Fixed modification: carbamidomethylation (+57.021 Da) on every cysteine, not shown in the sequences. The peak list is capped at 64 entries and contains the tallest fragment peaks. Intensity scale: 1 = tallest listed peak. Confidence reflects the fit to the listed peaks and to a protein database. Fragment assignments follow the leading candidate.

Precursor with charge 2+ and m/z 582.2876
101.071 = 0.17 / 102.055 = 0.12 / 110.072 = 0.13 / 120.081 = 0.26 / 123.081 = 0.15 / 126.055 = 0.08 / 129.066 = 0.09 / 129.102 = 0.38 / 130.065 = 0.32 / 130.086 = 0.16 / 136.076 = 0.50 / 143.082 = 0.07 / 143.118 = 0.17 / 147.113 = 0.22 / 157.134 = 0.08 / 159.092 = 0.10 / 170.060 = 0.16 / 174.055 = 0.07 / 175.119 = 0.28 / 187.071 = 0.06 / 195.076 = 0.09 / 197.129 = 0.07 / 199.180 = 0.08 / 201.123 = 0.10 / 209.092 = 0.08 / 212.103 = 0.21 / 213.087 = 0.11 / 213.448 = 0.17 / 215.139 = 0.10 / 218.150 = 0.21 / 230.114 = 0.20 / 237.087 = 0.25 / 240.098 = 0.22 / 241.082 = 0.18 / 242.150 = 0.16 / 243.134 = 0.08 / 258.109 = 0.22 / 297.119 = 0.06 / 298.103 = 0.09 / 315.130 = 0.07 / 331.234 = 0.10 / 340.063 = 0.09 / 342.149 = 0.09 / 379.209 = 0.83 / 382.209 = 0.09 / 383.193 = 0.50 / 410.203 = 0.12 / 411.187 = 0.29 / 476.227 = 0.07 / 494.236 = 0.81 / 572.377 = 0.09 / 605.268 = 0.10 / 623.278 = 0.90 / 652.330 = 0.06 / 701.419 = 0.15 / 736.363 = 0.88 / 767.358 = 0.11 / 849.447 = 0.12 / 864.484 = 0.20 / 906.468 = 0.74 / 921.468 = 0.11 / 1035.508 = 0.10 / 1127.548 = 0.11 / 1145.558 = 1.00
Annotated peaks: 175.12 y1+ +R | 379.21 y3+ +GF | 494.24 y4+ +N[Deamidated] | 623.28 y5+ +E | 736.36 y6+ +L | 849.45 y7+ +L | 906.47 y8+ +G | 1035.51 y9+ +E | 258.11 b2+ +QE | 315.13 b3+ +G | 476.23 y4-H2O+ | 605.27 y5-H2O+ | 240.10 b2-H2O+ | 241.08 b2-NH3+ | 297.12 b3-H2O+ | 298.10 b3-NH3+ | 410.20 b4-H2O+ | 411.19 b4-NH3+ | 652.33 b6-H2O+ | 767.36 b7-H2O+ | 101.07 a1+ | 230.11 a2+ | 187.07 int. EG | 215.14 int. LE-CO | 243.13 int. LE | 102.06 imm. E | 120.08 imm. F
Best candidate: QEGLLEN[Deamidated]GFR (very high)
Modifications: deamidation on N7
Theoretical neutral mass: 1162.5619 Da
Share of listed intensity explained: 52%
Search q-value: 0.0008
Measured neutral mass: 1162.561 Da

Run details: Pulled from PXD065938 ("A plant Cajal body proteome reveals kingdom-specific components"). Biological source: Nicotiana benthamiana. Recorded for this sample: material: leaf; extract: streptavidin-enriched biotinylated proteins; treatment: biotin labelling; method: Q Exactive HF, top7; pooled peak list. Protease used: trypsin. Peaks come from MaxQuant's processed lists, in which most multiply charged fragments are given as 1+.